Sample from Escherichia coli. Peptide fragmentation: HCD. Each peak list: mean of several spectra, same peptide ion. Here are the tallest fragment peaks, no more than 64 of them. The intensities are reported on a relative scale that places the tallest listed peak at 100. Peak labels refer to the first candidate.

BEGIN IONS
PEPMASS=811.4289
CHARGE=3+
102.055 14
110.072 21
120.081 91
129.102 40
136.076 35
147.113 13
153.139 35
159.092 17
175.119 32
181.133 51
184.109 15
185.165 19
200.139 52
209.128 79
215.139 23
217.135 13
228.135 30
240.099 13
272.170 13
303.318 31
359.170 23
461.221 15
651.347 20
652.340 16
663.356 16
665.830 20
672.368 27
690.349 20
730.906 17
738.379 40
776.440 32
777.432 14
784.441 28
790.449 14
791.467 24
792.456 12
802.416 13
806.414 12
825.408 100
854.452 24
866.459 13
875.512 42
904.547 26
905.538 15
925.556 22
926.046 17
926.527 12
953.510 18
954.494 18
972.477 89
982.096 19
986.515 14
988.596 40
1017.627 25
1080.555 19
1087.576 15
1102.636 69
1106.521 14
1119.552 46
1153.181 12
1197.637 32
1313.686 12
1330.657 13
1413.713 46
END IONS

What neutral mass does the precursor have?
2431.265 Da [(m/z − 1.00728) × 3].

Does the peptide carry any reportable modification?
No, none.

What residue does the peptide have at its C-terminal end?
R, that is, arginine.

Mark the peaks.
y1 +R 175.119 | y5 651.347 | y6 +S 738.379 | y7 +S 825.408 | y8 +F 972.477 | y9 +F 1119.552 | y11 +PN 1330.657 | y11++ 665.830 | b2 +NL 228.135 | b6 663.356 | b7 +I 776.440 | b8 +V 875.512 | b9 +I 988.596 | b10 +N 1102.636 | b13++ +PNF 730.906 | a2 200.139 | int PNF 359.170 | Imm-E 102.055 | Imm-H 110.072 | Imm-F 120.081 | y5 M+1 652.340 | b7 M+1 777.432

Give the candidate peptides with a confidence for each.
NLGQLHIVINPNFFSSSELFR, high